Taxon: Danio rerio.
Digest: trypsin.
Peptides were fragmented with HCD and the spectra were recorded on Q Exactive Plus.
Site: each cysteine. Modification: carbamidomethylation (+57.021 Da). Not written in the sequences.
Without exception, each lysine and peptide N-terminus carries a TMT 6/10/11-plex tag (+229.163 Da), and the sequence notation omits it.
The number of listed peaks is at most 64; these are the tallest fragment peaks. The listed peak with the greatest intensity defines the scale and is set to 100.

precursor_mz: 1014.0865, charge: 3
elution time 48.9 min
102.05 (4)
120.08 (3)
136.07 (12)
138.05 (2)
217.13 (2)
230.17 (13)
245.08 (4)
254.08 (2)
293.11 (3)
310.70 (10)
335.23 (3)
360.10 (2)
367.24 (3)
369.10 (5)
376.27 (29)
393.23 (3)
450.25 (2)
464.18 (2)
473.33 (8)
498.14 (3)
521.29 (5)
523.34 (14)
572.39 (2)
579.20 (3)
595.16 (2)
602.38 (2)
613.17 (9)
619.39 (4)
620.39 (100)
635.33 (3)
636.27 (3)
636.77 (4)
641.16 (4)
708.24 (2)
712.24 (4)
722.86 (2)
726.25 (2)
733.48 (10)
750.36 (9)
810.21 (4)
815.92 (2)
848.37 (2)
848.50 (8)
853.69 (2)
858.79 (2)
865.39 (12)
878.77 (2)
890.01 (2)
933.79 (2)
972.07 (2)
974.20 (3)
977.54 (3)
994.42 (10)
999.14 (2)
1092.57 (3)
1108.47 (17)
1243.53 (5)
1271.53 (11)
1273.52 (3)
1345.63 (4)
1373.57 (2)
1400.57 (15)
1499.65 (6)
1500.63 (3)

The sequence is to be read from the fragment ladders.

In neutral form, the 3+ precursor at m/z 1014.0865 has a mass of 3039.238 Da.

y ions in order from the C-terminus, measured from water plus a proton (19.018):
y1 376.27: +357.25 = K(+229.16)
y2 523.34: +147.07 = F
y3 620.39: +97.05 = P
y4 733.48: +113.09 = L/I
y5 848.50: +115.02 = D
y6 977.54: +129.04 = E
y7 1092.57: +115.03 = D
Step from the final y ion to the whole peptide (MH+): 1947.67 = a gap, left open

b ladder (N-terminus first), start = proton (1.007):
b1 393.23: +392.22 = Y with the terminal +229.16
b2 450.25: +57.02 = G
b3 521.29: +71.04 = A
b4 635.33: +114.04 = N
b5 750.36: +115.03 = D
b6 865.39: +115.03 = D
b7 994.42: +129.03 = E
b8 1108.47: +114.05 = N
b9 1271.53: +163.06 = Y
b10 1400.57: +129.04 = E
b11 1499.65: +99.08 = V

b 1499.65 plus y 1092.57 differs from the neutral mass plus two protons by 449.03 = a gap, left open

These singly charged ions give only part of the sequence: YGANDDENYEV{449.03}DEDLPFK. L = Leu or Ile.

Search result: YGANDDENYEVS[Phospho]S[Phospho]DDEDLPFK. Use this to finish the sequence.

449.03 = S[Phospho]S[Phospho]D (calculated 449.024)
The peptide's calculated mass is 3039.235 Da.

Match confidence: 0.99
Matched peaks: 102.05 (imm E) | 120.08 (imm F) | 136.07 (imm Y) | 230.17 (cleaved tag) | 245.08 (internal DE) | 293.11 (internal YE) | 310.70 (y3++) | 360.10 (internal DDE) | 367.24 (y4++) | 376.27 (y1) | 393.23 (b1) | 450.25 (b2) | 521.29 (b3) | 523.34 (y2) | 602.38 (y3-H2O) | 620.39 (y3) | 635.33 (b4) | 733.48 (y4) | 750.36 (b5) | 848.50 (y5) | 865.39 (b6) | 977.54 (y6) | 994.42 (b7) | 1092.57 (y7) | 1108.47 (b8) | 1243.53 (a9) | 1271.53 (b9) | 1400.57 (b10) | 1499.65 (b11)